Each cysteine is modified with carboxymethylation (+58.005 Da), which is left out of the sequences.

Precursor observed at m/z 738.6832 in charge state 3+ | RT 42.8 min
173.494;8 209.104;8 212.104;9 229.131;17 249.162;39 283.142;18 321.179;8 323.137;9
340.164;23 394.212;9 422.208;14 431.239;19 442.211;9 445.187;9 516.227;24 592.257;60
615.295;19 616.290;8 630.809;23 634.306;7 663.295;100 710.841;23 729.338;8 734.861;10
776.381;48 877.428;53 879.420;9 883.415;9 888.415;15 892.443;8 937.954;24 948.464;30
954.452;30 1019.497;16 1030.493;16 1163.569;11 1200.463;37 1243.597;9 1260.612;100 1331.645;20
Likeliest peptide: GPGQVSGYHAPGSAATLACGGAAR
Estimated probability: 0.99
PTMs: only the fixed ones | Theoretical neutral mass: 2213.0284 Da | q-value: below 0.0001 | From protein: Arf-GAP with coiled-coil, ANK repeat and PH domain-containing protein 1 (Acap1, Q8K2H4) | Position in protein: 374-397 | Species: Mus musculus | Observed mass: 2213.028 Da | Residues whose order the peaks leave open: G1-P2, S6-Y8, G12-S13, G20-R24
Peak labels:
209.10 → internal-HA
212.10 → b3+
229.13 → y2-NH3+
283.14 → internal-PGQ
323.14 → b4-NH3+
340.16 → b4+
422.21 → b5-NH3+
431.24 → y5+
442.21 → b9++
445.19 → internal-SGYH
592.26 → y6+
630.81 → y14++
663.30 → y7+
710.84 → b16-H2O++
734.86 → y16++
776.38 → y8+
877.43 → y9+
879.42 → y19-H2O++
883.42 → b9+
888.42 → y19++
937.95 → y20++
948.46 → y10+
954.45 → b10+
1019.50 → y11+
1030.49 → y22++
1163.57 → y13+
1243.60 → y14-NH3+
1260.61 → y14+
1331.65 → y15+

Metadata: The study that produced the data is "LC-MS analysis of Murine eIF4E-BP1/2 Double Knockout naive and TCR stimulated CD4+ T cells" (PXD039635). Sample organism: Mus musculus. Conditions of this sample: material: CD4+ T cells. Proteins were proteolysed with trypsin. Measurements were performed with Orbitrap Fusion as the instrument.